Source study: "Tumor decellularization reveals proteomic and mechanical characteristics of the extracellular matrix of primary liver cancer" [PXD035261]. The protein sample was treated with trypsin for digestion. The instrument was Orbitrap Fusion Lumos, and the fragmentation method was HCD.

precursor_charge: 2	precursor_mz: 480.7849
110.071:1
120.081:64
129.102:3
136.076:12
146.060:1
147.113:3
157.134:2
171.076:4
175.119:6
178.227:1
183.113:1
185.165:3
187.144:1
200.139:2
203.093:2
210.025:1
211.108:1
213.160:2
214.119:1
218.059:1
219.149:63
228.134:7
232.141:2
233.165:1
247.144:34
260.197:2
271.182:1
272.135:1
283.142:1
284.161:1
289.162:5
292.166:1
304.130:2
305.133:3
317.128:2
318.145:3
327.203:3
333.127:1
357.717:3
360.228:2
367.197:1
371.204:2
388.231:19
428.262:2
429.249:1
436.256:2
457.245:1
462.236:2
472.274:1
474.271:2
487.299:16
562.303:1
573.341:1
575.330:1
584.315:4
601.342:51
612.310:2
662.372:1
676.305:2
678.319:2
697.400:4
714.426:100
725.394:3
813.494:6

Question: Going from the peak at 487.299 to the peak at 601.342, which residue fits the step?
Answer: The spacing comes out at 114.043. That corresponds to asparagine (N), residue mass 114.043.

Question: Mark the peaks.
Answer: 175.119 = y1; 289.162 = y2; 388.231 = y3; 487.299 = y4; 601.342 = y5; 714.426 = y6; 357.717 = y6++; 813.494 = y7; 247.144 = b2; 360.228 = b3; 474.271 = b4; 573.341 = b5; 272.135 = y2-NH3; 371.204 = y3-NH3; 584.315 = y5-NH3; 697.400 = y6-NH3; 457.245 = b4-NH3; 219.149 = a2; 472.274 = p-NH3++; 185.165 = internal VI-CO; 200.139 = internal IN-CO; 213.160 = internal VI; 214.119 = internal NV; 228.134 = internal IN; 327.203 = internal VIN; 120.081 = imm F

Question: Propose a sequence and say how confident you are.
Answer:
1) FVINVVNR [0.99]

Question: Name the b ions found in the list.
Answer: b2, b3, b4 and b5.

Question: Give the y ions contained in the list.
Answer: y1, y2, y3, y4, y5, y6 and y7.

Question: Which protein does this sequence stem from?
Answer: Collagen alpha-2(VI) chain (COL6A2, P12110), residues 637 to 644.

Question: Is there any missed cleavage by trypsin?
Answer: Zero.